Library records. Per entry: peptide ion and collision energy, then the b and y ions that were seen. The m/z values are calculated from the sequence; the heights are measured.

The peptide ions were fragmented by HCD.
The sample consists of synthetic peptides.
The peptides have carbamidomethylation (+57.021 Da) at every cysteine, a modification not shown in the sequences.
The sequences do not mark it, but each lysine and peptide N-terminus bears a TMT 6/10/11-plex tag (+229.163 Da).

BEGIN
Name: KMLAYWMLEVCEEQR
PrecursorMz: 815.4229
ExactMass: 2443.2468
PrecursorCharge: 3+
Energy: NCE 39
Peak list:
175.119 : 240 y1
294.218 : 110 b1++
303.178 : 290 y2
359.738 : 330 b2++
361.150 : 10 y5++
416.280 : 579 b3++
432.220 : 110 y3
451.799 : 939 b4++
533.330 : 999 b5++
561.263 : 70 y4
587.428 : 100 b1
626.370 : 539 b6++
691.890 : 350 b7++
718.469 : 110 b2
721.293 : 180 y5
748.432 : 120 b8++
812.953 : 130 b9++
820.362 : 270 y6
831.553 : 120 b3
862.488 : 20 b10++
902.590 : 220 b4
949.404 : 260 y7
1062.488 : 250 y8
1065.653 : 160 b5
1193.529 : 180 y9
1251.732 : 30 b6
1379.608 : 80 y10
1382.773 : 20 b7
1542.672 : 20 y11
1613.709 : 20 y12
END

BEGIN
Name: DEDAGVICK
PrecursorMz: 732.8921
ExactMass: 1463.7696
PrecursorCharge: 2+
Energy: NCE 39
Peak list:
345.197 : 999 b1
376.276 : 909 y1
474.240 : 270 b2
536.306 : 589 y2
589.267 : 989 b3
649.390 : 350 y3
660.304 : 210 b4
717.325 : 709 b5
748.459 : 110 y4
805.480 : 170 y5
816.394 : 669 b6
876.517 : 270 y6
929.478 : 210 b7
991.544 : 70 y7
1089.508 : 80 b8
1120.587 : 110 y8
END

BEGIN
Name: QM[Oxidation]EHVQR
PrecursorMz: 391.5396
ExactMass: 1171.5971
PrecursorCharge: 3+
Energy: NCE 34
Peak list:
175.119 : 300 y1
270.156 : 420 y4++
303.178 : 509 y2
334.677 : 30 y5++
358.229 : 400 b1
386.186 : 140 b4++
402.246 : 999 y3
435.721 : 20 b5++
505.264 : 80 b2
539.305 : 390 y4
634.307 : 130 b3
668.347 : 90 y5
END

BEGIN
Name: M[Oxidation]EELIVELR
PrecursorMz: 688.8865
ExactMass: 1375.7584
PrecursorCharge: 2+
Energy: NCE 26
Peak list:
175.119 : 270 y1
288.203 : 999 y2
377.206 : 50 b1
417.246 : 30 y3
506.248 : 80 b2
516.314 : 40 y4
629.398 : 40 y5
635.291 : 90 b3
742.482 : 100 y6
748.375 : 90 b4
861.459 : 170 b5
871.525 : 90 y7
960.527 : 130 b6
1000.567 : 100 y8
1089.570 : 579 b7
1202.654 : 90 b8
END

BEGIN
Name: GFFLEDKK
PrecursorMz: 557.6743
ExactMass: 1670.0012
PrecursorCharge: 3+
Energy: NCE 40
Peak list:
287.192 : 380 b1
367.270 : 999 y2++
376.276 : 440 y1
424.784 : 220 y3++
434.260 : 509 b2
489.305 : 140 y4++
545.847 : 210 y5++
581.328 : 589 b3
619.381 : 280 y6++
648.374 : 80 b7++
692.916 : 130 y7++
694.413 : 370 b4
733.534 : 130 y2
823.455 : 370 b5
848.561 : 100 y3
938.482 : 909 b6
977.603 : 130 y4
1090.687 : 110 y5
1237.756 : 40 y6
END

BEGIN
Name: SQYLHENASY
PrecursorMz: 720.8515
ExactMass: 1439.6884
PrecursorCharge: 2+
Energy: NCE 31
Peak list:
182.081 : 20 y1
269.113 : 40 y2
317.202 : 10 b1
429.737 : 240 b5++
445.261 : 70 b2
494.258 : 280 b6++
551.280 : 450 b7++
586.799 : 240 b8++
608.324 : 260 b3
630.315 : 80 b9++
720.295 : 40 y6
721.408 : 999 b4
858.467 : 130 b5
987.510 : 50 b6
END